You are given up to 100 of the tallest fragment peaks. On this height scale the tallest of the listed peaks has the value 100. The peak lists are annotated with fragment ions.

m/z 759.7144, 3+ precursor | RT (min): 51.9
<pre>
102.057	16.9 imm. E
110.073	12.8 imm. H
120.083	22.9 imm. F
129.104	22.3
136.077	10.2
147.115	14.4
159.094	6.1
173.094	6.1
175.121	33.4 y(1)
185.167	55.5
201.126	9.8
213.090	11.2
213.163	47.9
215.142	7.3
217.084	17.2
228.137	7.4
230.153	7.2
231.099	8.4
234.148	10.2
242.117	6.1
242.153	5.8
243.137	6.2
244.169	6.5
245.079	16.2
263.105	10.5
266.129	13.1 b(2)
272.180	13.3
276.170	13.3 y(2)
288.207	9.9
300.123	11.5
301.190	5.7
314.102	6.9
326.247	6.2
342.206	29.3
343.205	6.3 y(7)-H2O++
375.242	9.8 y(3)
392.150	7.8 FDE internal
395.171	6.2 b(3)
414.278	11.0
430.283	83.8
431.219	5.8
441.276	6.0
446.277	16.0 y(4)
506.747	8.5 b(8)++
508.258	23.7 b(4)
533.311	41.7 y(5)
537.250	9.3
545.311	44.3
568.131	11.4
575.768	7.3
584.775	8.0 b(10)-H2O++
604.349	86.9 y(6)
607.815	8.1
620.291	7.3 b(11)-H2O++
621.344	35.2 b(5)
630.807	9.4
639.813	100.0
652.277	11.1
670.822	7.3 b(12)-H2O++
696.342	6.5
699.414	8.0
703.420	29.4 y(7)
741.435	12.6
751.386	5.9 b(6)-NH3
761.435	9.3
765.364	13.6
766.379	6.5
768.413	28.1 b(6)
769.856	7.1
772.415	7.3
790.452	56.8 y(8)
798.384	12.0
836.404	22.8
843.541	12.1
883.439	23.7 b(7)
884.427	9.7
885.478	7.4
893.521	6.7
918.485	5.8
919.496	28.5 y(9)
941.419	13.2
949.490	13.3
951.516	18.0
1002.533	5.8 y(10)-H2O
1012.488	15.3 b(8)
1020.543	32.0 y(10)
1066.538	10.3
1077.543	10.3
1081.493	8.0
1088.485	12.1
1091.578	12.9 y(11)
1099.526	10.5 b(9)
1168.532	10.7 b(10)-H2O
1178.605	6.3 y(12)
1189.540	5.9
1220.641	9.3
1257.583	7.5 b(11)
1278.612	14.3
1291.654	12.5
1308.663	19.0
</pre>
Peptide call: HQEILFDESSATESVASAVTR [very high, 99%]
Modifications: none
Molecular formula: C96H153N27O37
Calculated mass: 2276.0921 Da
Mass error: +12.9 ppm
Matched intensity: 40%
Bonds covered: 19 of 20
Taxon: Leuconostoc gelidum
Order not fixed by the main ion series: H1-Q2
Likely co-fragmented peptide: VLEVQLAIDTGM(ox)GR/2 at m/z 759.41, with b(2) 213.163, b(3) 342.206, b(4) 441.276, y(5) 537.250, y(6) 652.277, y(7) 765.364, y(8) 836.404, y(9) 949.490, y(10) 1077.543

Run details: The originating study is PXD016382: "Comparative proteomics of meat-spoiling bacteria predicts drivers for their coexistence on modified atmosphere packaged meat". The sample: material: bacterial cells; medium: meat simulation medium; time: exponential growth phase. Proteins were cut into peptides with trypsin. Instrument and fragmentation method: Q Exactive HF-X, HCD.